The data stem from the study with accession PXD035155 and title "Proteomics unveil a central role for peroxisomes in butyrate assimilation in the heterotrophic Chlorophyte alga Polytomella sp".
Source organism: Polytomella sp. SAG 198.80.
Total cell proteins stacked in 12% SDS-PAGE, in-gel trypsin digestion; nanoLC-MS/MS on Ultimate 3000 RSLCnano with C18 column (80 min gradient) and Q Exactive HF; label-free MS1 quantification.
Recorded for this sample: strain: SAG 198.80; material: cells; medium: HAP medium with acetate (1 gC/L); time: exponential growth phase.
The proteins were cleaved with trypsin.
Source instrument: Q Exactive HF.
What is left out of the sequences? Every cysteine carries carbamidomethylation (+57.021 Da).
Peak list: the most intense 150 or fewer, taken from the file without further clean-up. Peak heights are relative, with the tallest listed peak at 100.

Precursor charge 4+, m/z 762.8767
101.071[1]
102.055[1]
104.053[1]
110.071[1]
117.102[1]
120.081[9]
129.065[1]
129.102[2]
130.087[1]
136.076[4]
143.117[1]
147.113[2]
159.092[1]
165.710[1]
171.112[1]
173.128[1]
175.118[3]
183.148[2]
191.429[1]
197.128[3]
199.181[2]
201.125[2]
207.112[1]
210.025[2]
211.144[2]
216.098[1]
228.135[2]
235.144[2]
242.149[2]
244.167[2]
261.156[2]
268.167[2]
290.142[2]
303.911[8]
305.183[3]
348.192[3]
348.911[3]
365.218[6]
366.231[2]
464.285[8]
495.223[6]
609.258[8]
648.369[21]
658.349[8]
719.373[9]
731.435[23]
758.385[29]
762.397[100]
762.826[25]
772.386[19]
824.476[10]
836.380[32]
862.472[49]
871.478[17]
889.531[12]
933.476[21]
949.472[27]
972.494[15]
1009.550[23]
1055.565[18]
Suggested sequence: VPPAVPGIMFLSGGQSEMEATLNLNSM(ox)NK
Certainty: likely, 80%
Other contenders: VPPAVPGIMFLSGGQSEMEATLNLNAM(diox)NK - unlikely, 5%
Fragment ions (best match):
  147.113 y1
  261.156 y2
  495.223 y4
  609.258 y5
  836.380 y7
  949.472 y8
  197.128 b2
  365.218 b4
  464.285 b5
  731.435 b8
  862.472 b9
  1009.550 b10
  129.102 y1-H2O
  130.087 y1-NH3
  658.349 y6-CH4SO
  772.386 y7-CH4SO
  758.385 p-H2O⁴⁺
  143.117 int AV-CO
  171.112 int AV
  173.128 int LS-CO
  201.125 int LS
  216.098 int QS
  228.135 int LN
  268.167 int PAV
  348.192 int FLS
  101.071 imm Q
  102.055 imm E
  104.053 imm M
  120.081 imm F